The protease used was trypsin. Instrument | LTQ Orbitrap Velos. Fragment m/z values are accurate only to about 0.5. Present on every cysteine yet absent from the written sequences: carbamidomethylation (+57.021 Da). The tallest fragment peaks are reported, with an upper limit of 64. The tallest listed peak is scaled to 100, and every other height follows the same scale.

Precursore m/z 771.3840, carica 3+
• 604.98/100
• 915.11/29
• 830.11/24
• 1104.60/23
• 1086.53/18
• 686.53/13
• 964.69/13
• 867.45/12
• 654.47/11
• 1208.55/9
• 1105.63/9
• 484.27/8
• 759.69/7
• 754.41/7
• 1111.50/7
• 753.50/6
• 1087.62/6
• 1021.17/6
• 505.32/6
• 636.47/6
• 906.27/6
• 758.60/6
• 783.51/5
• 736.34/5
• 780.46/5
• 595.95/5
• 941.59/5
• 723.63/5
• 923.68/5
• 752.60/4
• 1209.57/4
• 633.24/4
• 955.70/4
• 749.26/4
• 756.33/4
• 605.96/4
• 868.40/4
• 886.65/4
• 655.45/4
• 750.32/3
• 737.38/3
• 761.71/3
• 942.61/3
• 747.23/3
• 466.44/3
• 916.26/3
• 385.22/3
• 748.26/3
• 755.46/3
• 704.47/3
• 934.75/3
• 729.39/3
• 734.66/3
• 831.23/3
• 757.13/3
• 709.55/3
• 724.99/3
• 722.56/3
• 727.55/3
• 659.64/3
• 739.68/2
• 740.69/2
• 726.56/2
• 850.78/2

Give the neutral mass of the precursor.
2311.130 Da; that is (m/z − 1.00728) times 3.

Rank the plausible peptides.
{"GTLLVGLEGTYPPFSFQGEDGK": 0.99}

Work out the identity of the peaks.
y11++ = 604.98, y17++ = 915.11, y15++ = 830.11, b11 = 1104.60, b11-H2O = 1086.53, y12++ = 686.53, y18++ = 964.69, y8 = 867.45, b7 = 654.47, y11 = 1208.55, b11 13C = 1105.63, b5 = 484.27, y10 = 1111.50, b11-H2O 13C = 1087.62, y19++ = 1021.17, y5 = 505.32, b7-H2O = 636.47, b8 = 783.51, y7 = 780.46, b10 = 941.59, y11 13C = 1209.57, y6 = 633.24, y8 13C = 868.40, b7 13C = 655.45, b10 13C = 942.61, b4 = 385.22